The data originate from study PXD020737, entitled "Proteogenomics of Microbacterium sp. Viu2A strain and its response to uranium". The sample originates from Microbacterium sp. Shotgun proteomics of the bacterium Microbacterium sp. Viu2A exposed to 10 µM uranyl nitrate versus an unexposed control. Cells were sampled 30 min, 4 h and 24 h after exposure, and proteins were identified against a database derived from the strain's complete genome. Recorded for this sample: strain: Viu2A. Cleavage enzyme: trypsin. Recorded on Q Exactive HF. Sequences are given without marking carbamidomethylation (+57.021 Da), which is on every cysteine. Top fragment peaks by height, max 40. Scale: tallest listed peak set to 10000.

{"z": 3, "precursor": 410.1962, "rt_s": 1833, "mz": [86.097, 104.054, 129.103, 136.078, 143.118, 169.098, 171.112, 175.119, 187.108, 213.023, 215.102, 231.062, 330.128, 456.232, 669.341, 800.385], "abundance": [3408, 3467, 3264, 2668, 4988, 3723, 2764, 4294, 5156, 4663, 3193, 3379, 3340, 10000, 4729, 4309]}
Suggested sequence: VDDVMNVSGHR [very strong]
Mods: none; Theoretical neutral mass: 1227.5666 Da; Precursor mass error: +0.1 ppm; Explained intensity: 62%; Bond coverage: 6 of 10; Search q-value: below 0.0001
Labelled peaks:
- y1, 175.12
- y4, 456.23
- y6, 669.34
- y7, 800.39
- b2, 215.10
- b3, 330.13
- a2, 187.11
- DD internal, 231.06
- M immonium, 104.05